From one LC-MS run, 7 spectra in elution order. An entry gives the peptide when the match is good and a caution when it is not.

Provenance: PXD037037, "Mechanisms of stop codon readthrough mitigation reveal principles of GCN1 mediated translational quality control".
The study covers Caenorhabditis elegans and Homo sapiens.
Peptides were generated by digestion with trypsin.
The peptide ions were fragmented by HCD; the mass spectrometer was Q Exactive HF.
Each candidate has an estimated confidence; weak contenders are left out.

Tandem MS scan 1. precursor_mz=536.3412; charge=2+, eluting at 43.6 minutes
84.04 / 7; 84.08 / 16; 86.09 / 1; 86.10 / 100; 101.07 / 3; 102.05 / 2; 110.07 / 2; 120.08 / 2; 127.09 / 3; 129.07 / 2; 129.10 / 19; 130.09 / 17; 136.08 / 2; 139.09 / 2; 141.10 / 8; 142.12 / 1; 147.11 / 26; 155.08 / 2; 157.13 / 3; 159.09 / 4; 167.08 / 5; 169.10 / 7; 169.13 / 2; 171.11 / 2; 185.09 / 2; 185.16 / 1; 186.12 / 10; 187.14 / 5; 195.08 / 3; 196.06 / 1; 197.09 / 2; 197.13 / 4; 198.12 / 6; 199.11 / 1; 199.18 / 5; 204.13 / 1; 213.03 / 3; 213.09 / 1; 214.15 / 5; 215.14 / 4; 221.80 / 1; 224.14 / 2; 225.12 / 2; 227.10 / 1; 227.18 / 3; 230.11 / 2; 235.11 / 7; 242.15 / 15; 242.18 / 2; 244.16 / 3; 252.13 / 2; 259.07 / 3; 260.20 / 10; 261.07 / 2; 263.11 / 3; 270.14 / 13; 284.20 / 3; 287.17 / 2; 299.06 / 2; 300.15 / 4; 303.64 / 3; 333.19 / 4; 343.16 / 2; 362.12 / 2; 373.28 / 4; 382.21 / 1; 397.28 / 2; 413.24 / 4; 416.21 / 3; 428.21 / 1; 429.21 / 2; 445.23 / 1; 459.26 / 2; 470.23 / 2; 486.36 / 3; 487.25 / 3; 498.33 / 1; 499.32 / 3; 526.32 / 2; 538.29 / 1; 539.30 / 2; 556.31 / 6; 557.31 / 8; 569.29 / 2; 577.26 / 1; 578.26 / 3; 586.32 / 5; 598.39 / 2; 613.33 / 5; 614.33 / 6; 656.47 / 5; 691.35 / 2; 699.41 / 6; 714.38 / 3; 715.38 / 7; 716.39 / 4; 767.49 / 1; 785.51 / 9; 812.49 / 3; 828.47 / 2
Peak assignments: [(86.10, "L/I immonium"), (147.11, "y1"), (129.10, "y1-H2O"), (130.09, "y1-NH3"), (84.08, "K-NH3 immonium"), (270.14, "b2-NH3"), (260.20, "y2"), (785.51, "y7"), (84.04, "E-H2O immonium"), (699.41, "b6"), (586.32, "b5"), (199.18, "int(LL-CO)"), (656.47, "y6"), (413.24, "int(EAVL)"), (373.28, "y3"), (300.15, "int(EAV)"), (812.49, "b7"), (416.21, "b3"), (227.18, "int(LL)"), (487.25, "b4"), (486.36, "y4"), (284.20, "int(AVL)"), (459.26, "a4"), (102.05, "E immonium"), (397.28, "int(AVLL)"), (569.29, "b5-NH3"), (242.18, "y2-H2O"), (470.23, "b4-NH3"), (287.17, "b2"), (171.11, "int(AV)")]
Rank 1: TK(cam)EAVLLLK (prob. 70%)
Measured neutral mass: 1070.668 Da

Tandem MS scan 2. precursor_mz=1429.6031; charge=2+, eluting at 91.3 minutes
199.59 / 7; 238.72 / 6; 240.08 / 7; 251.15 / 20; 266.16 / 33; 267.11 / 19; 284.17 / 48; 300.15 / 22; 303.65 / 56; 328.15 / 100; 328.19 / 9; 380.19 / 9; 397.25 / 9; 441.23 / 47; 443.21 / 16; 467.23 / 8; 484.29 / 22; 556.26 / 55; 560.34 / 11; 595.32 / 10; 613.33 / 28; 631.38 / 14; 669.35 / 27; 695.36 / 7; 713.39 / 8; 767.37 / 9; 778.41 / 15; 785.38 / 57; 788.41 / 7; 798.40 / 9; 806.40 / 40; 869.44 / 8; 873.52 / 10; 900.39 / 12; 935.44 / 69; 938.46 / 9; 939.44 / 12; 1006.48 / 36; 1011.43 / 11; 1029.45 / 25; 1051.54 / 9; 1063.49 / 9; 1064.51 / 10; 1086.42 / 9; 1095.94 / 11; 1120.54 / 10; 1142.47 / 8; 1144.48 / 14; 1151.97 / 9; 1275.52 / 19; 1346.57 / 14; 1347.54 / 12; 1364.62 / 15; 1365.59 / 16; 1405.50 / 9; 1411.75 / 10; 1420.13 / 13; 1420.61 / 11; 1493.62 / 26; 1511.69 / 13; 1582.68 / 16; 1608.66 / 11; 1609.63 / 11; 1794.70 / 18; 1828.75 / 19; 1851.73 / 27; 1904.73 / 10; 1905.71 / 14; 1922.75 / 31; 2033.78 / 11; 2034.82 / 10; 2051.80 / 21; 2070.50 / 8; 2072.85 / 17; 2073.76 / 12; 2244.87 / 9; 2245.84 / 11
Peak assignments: [(785.38, "y7"), (284.17, "y2"), (266.16, "y2-H2O"), (1922.75, "y18"), (613.33, "y5"), (1851.73, "y17"), (1493.62, "y13"), (1029.45, "y9"), (484.29, "y4"), (2051.80, "y19"), (1275.52, "y11"), (1794.70, "y16"), (1365.59, "b13"), (443.21, "int(DVLD)"), (1144.48, "y10"), (1346.57, "y12"), (1905.71, "y18-NH3"), (900.39, "y8"), (1347.54, "b25-H2O++"), (1608.66, "y14"), (1011.43, "y9-H2O"), (1420.61, "precursor-H2O++"), (2245.84, "b21"), (2033.78, "y19-H2O"), (595.32, "y5-H2O"), (1904.73, "y18-H2O"), (1064.51, "b10"), (2034.82, "y19-NH3"), (397.25, "y3"), (380.19, "int(LHE)"), (767.37, "y7-H2O"), (1086.42, "y20-NH3++"), (1142.47, "y21-H2O++")]
Rank 1: (carb)-ADVLDLHEAGGEDFAMDEDGDESIHK (prob. 40%)
Measured neutral mass: 2857.192 Da

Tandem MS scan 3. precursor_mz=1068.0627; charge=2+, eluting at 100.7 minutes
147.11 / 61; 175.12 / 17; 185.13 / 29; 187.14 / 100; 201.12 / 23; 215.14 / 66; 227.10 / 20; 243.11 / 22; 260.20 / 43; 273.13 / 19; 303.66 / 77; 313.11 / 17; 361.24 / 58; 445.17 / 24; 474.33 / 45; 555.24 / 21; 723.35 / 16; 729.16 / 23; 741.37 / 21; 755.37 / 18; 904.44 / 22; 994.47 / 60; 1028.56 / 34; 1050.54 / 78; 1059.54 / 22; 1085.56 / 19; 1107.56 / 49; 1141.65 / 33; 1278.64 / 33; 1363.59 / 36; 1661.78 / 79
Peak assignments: [(187.14, "a2"), (1661.78, "b15"), (215.14, "b2"), (147.11, "y1"), (994.47, "b9"), (361.24, "y3"), (1107.56, "b10"), (474.33, "y4"), (260.20, "y2"), (1028.56, "y9"), (1278.64, "y11"), (1141.65, "y10"), (201.12, "int(LS)"), (243.11, "int(NQ)"), (1059.54, "precursor-NH3++"), (904.44, "y16++"), (555.24, "int(PENVD)"), (741.37, "b7-NH3"), (227.10, "int(PE)")]
Rank 1: TILSNQTVDIPENVDITLK plus a sodium ion in place of a proton (+21.982 Da), site not determined (prob. 90%)
Measured neutral mass: 2134.111 Da

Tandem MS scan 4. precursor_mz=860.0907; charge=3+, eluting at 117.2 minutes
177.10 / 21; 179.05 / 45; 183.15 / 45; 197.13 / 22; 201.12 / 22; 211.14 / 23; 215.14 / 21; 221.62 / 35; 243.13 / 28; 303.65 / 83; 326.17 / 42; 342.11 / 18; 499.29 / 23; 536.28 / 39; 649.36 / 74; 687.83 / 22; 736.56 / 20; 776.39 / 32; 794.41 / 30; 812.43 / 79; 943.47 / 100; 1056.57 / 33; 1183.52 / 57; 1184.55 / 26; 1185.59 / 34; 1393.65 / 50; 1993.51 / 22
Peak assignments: [(943.47, "b8"), (812.43, "b7"), (649.36, "b6"), (1183.52, "y9"), (1393.65, "y11"), (183.15, "int(PI-CO)"), (326.17, "int(PID)"), (536.28, "b5"), (1185.59, "b10"), (776.39, "y6"), (794.41, "b7-H2O"), (243.13, "int(LE)"), (499.29, "y4-H2O"), (211.14, "int(PI)"), (215.14, "int(LE-CO)")]
Rank 1: HGLEVIYMIEPIDEYC(cam)VQ(deam)QLK (prob. 55%); alternatively HGLEVIYMIEPIDEYC(cam)VQQ(deam)LK (prob. 35%)
The doubt is over which residue is modified.
Measured neutral mass: 2577.250 Da

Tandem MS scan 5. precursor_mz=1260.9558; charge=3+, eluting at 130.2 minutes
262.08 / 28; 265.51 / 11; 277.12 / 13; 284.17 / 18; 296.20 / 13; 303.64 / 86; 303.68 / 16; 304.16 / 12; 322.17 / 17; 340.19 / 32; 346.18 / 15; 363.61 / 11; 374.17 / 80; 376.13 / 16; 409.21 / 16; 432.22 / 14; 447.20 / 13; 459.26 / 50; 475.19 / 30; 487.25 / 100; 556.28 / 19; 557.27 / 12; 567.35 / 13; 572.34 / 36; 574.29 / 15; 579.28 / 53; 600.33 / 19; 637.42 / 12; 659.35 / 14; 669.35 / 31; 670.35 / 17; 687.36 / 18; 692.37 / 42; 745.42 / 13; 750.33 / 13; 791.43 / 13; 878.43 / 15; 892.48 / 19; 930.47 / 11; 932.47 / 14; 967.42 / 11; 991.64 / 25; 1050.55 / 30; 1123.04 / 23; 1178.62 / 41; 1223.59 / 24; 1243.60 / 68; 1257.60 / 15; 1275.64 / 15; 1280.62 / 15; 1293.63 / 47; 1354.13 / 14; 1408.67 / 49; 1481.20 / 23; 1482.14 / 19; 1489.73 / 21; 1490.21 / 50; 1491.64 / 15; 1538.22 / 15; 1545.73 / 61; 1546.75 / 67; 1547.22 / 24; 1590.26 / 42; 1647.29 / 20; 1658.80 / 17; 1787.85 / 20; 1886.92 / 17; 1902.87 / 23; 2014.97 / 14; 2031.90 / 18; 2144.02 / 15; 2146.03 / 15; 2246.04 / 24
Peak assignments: [(487.25, "b4"), (374.17, "int(PEF)"), (1243.60, "b22++"), (1546.75, "y27++"), (1545.73, "y13"), (579.28, "y4"), (459.26, "a4"), (1490.21, "y26++"), (1408.67, "y12"), (1293.63, "y11"), (1590.26, "y28++"), (692.37, "y5"), (1178.62, "y10"), (572.34, "a5"), (340.19, "b3"), (669.35, "b6-H2O"), (1050.55, "y9"), (1481.20, "y26-H2O++"), (1123.04, "y19++"), (1902.87, "y16"), (1787.85, "y15"), (600.33, "b5"), (892.48, "y7"), (687.36, "b6"), (322.17, "b3-H2O"), (1658.80, "y14"), (1538.22, "y27-NH3++"), (1275.64, "y11-H2O"), (2144.02, "y18"), (574.29, "int(PEFLS)"), (1280.62, "y22++"), (1354.13, "y23++"), (432.22, "y3"), (277.12, "int(EF)"), (791.43, "y6"), (304.16, "y2")]
Rank 1: LPEFLSLGNTFN(deam)SITLQDEIHDDQGTTVIFQER as its M+2 isotope (prob. 55%); alternatively LPEFLSLGNTFNSITLQ(deam)DEIHDDQGTTVIFQER as its M+2 isotope (prob. 30%)
Measured neutral mass: 3779.846 Da (M+2 peak)

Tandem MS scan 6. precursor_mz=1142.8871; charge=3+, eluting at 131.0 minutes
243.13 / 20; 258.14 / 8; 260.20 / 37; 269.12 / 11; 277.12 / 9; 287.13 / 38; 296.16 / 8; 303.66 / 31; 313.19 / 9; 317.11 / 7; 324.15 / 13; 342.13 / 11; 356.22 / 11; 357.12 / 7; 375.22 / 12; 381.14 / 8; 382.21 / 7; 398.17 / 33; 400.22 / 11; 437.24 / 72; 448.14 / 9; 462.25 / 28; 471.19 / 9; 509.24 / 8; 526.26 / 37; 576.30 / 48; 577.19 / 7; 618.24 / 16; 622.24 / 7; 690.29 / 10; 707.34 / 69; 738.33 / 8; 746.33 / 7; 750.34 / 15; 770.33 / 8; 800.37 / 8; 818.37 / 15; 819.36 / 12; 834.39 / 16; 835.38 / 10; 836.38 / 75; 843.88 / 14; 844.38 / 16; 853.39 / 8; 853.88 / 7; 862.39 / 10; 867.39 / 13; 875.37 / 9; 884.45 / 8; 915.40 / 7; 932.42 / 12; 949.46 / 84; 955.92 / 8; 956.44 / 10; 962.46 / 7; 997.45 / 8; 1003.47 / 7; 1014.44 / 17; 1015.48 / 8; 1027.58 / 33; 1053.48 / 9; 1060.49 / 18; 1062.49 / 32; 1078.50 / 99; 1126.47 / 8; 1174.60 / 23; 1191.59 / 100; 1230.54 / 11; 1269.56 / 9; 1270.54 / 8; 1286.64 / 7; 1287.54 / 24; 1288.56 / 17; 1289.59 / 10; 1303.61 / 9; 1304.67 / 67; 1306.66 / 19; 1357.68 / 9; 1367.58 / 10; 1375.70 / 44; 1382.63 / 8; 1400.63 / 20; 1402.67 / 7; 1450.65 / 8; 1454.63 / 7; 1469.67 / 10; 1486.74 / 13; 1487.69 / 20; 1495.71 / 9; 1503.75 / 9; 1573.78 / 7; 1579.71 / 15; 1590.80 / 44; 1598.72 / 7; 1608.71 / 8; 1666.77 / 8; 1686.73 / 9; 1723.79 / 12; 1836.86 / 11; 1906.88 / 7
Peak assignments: none made
Rank 1: not identified
Measured neutral mass: 3425.639 Da

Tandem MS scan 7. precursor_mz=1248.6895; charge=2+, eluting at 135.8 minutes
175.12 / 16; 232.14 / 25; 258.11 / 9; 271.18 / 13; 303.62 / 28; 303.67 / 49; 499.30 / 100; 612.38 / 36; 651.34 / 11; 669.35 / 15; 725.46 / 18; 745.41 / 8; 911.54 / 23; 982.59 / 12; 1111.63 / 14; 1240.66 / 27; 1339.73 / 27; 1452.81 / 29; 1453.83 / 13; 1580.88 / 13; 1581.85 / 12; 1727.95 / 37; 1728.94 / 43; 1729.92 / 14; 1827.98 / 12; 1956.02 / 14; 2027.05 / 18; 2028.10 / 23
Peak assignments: [(499.30, "y5"), (1728.94, "y15 iso1"), (1727.95, "y15"), (612.38, "y6"), (1452.81, "y13"), (1240.66, "y11"), (1339.73, "y12"), (232.14, "y2"), (911.54, "y8"), (725.46, "y7"), (175.12, "y1"), (669.35, "b8"), (1956.02, "y17"), (1111.63, "y10"), (1580.88, "y14"), (982.59, "y9"), (651.34, "b8-H2O")]
Rank 1: AVGAGLAEVFQLVEEAWLLPAVGR as its M+1 isotope (prob. 98%)
Formula: C116H183N29O32
Monoisotopic mass: 2494.3584 Da
Share of listed intensity explained: 70%
Measured neutral mass: 2495.364 Da (M+1 peak)
Stretches of unproven order: A1-A7, P20-V22